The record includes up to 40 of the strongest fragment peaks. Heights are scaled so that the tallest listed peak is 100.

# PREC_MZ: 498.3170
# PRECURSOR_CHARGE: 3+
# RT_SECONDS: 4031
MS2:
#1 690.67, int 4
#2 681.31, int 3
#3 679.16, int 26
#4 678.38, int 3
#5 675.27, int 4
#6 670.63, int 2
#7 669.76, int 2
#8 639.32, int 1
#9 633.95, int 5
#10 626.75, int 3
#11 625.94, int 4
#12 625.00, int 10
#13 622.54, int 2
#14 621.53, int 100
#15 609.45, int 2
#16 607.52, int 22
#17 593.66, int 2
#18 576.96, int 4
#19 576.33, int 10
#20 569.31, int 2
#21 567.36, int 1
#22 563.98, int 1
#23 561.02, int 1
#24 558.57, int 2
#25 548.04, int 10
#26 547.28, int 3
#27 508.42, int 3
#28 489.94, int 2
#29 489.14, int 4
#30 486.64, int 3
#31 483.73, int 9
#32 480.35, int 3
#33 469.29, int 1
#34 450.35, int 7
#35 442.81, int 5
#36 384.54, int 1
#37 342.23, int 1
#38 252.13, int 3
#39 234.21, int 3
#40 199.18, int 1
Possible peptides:
1) LIDR[Label:13C(6)15N(4)]PIR[Label:13C(6)15N(4)]PLFPK[Label:13C(6)15N(2)] - 99%
Modifications: a heavy SILAC label on R4, a heavy SILAC label on R7 and a heavy SILAC label on K12
Matched intensity: 56%
Bond coverage: 7 of 11
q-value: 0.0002
Source protein: Polyribonucleotide nucleotidyltransferase (pnp, A6QGH3)
Species: Staphylococcus aureus
Ion assignments:
mz,ion
234.21,y(2)-H2O
252.13,y(2)
442.81,b(7)^2
508.42,b(4)
548.04,b(9)^2
576.33,y(9)^2
609.45,y(5)
621.53,b(10)^2
625.00,y(10)-H2O^2
633.95,y(10)^2
690.67,y(11)^2

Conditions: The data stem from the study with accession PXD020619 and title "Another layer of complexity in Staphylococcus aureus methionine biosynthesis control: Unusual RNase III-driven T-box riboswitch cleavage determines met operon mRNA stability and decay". Sampled organism(s): Staphylococcus aureus subsp. aureus str. Newman. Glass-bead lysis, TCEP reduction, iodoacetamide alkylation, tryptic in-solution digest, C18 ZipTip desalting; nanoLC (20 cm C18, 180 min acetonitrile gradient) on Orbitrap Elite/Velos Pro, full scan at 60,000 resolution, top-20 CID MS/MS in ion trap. The digest was prepared with trypsin. Fragmented using CID. Expect fragment mass errors of up to 0.5 m/z.